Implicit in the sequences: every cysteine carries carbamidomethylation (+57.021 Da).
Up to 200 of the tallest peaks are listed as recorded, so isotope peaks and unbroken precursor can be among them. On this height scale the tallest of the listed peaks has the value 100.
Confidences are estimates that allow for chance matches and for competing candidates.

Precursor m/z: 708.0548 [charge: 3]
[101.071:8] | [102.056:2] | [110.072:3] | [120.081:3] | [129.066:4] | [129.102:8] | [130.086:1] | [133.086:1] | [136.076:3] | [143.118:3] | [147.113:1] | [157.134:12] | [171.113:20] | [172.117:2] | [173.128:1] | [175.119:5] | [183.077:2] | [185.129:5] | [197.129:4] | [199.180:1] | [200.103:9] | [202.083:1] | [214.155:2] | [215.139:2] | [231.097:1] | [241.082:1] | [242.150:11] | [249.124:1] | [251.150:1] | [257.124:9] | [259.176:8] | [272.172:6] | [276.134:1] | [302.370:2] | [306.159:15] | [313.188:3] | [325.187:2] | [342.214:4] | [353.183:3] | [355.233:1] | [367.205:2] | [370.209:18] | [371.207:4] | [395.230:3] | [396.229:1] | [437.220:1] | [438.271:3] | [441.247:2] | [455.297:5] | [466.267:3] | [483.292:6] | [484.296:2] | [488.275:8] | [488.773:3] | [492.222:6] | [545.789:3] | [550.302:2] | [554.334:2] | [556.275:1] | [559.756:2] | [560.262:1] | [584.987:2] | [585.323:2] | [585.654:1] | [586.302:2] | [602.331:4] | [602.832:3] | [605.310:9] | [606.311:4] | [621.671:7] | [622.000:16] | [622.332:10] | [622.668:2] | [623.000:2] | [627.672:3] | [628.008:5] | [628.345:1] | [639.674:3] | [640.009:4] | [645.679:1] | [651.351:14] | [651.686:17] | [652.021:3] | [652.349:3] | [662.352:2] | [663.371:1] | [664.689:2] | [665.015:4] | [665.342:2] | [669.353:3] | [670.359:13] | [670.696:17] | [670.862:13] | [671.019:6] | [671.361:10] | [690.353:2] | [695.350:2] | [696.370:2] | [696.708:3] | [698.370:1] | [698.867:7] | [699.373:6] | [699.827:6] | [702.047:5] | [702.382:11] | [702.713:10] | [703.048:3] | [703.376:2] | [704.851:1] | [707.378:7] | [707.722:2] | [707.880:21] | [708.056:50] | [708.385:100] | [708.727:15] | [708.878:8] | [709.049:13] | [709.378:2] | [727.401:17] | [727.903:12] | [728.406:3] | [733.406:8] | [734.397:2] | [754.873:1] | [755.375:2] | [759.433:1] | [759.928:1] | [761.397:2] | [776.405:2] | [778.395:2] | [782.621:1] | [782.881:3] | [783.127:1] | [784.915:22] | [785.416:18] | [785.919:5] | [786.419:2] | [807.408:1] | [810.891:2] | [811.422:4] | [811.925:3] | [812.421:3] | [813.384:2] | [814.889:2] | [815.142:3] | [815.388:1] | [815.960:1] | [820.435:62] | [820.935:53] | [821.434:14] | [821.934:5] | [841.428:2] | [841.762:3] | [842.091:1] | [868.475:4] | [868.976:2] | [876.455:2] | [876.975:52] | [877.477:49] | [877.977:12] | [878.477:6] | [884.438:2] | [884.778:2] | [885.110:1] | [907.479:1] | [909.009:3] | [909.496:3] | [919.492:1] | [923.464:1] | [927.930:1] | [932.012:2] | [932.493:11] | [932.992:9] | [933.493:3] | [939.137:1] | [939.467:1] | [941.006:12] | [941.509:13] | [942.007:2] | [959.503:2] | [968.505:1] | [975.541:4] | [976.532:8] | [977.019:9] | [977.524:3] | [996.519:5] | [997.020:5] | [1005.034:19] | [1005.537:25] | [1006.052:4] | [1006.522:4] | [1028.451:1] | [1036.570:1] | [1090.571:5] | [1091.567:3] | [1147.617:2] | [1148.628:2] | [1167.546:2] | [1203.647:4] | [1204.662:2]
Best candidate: LGAQLADLHLDNKKLGEMR (99%)
Intensity explained: 72%; Cleavages seen: 15 of 18; Protein: Ketosamine-3-kinase (FN3KRP, Q9HA64); Residues: 103-121; Stretches of unproven order: L8-H9, N12-K13, G16-E17
Fragment assignments:
mz,ion
708.385,p³⁺ 13C
820.435,y14²⁺
820.935,y14²⁺ 13C
876.975,y15²⁺
708.056,p³⁺
877.477,y15²⁺ 13C
1005.537,y18²⁺ 13C
784.915,y13²⁺
171.113,b2
1005.034,y18²⁺
785.416,y13²⁺ 13C
370.209,b4
670.696,y18³⁺ 13C
727.401,y12²⁺
306.159,y2
651.351,b7-H2O
821.434,y14²⁺ 13C2
670.359,y18³⁺
941.509,y16²⁺ 13C
877.977,y15²⁺ 13C2
727.903,y12²⁺ 13C
157.134,internal LA-CO
941.006,y16²⁺
932.493,y16-NH3²⁺
242.150,b3
702.382,p-NH3³⁺
702.713,p-NH3³⁺ 13C
257.124,internal GAQ
200.103,internal AQ
932.992,y16-NH3²⁺ 13C
605.310,y5
488.275,y8²⁺
976.532,y17²⁺
101.071,Imm-Q
733.406,y6
492.222,y4
878.477,y15²⁺ 13C3
483.292,b5
455.297,a5
821.934,y14²⁺ 13C3
702.047,p-H2O³⁺
175.119,y1
996.519,y18-NH3²⁺
785.919,y13²⁺ 13C2
997.020,y18-NH3²⁺ 13C
628.008,y16³⁺ 13C
185.129,internal LA
1090.571,y9
342.214,a4
811.422,y14-H2O²⁺
1203.647,y10
129.066,internal GA
602.331,y10²⁺
606.311,y5 13C
975.541,y8
627.672,y16³⁺
728.406,y12²⁺ 13C2
488.773,y8²⁺ 13C
466.267,b5-NH3
703.048,p-NH3³⁺ 13C2
812.421,y14-H2O²⁺ 13C2
602.832,y10²⁺ 13C
811.925,y14-H2O²⁺ 13C
545.789,y9²⁺
313.188,internal AQL
143.118,a2
909.009,b17²⁺
353.183,b4-NH3
669.353,b7
933.493,y16-NH3²⁺ 13C2
652.349,b7-H2O 13C
110.072,Imm-H
1091.567,y9 13C
1147.617,b11
786.419,y13²⁺ 13C3
1148.628,b11 13C
942.007,y16²⁺ 13C2
662.352,y11-NH3²⁺
776.405,y13-NH3²⁺
172.117,b2 13C
214.155,a3
367.205,y6²⁺
554.334,b6
484.296,b5 13C
102.056,Imm-E
919.492,b9
759.433,b14²⁺
759.928,b14²⁺ 13C
815.960,b15²⁺
628.345,y16³⁺ 13C2
251.150,internal LH

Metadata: The sample analysed here came from Homo sapiens. Experimental condition: material: cultured breast cancer cells. Proteolysis: trypsin. The technique used to fragment the peptides was HCD.